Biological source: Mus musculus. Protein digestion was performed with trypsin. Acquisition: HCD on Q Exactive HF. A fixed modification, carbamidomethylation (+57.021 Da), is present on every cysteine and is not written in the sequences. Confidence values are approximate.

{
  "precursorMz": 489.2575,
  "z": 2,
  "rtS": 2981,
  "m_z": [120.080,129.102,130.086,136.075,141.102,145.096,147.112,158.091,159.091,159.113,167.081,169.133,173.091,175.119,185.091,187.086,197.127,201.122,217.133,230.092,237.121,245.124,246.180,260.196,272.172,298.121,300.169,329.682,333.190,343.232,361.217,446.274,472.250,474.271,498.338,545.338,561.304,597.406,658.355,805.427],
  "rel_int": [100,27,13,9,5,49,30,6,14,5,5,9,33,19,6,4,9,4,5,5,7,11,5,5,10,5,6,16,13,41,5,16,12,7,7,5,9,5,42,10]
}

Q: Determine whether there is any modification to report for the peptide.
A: No, nothing to report.

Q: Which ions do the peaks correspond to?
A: 120.08 [immonium F], 129.10 [y1-H2O], 130.09 [y1-NH3], 145.10 [a2], 147.11 [y1], 167.08 [PS-H2O internal], 169.13 [PV-CO internal], 173.09 [b2], 185.09 [PS internal], 197.13 [PV internal], 246.18 [y2], 329.68 [y6^2], 343.23 [y3], 474.27 [y4], 561.30 [y5], 658.36 [y6], 805.43 [y7]

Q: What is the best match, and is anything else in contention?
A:
- TAFPSMPVK (prob. 0.99)

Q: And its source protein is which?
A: Little elongation complex subunit 2 (Ice2, Q3UZ18), residues 226 to 234.

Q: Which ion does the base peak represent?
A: m/z 120.080: immonium F, the immonium ion of phenylalanine.

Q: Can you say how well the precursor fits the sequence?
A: m/z (calc) = 489.2599; error = -4.8 ppm.

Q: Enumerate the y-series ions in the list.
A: y1, y2, y3, y4, y5, y6 and y7.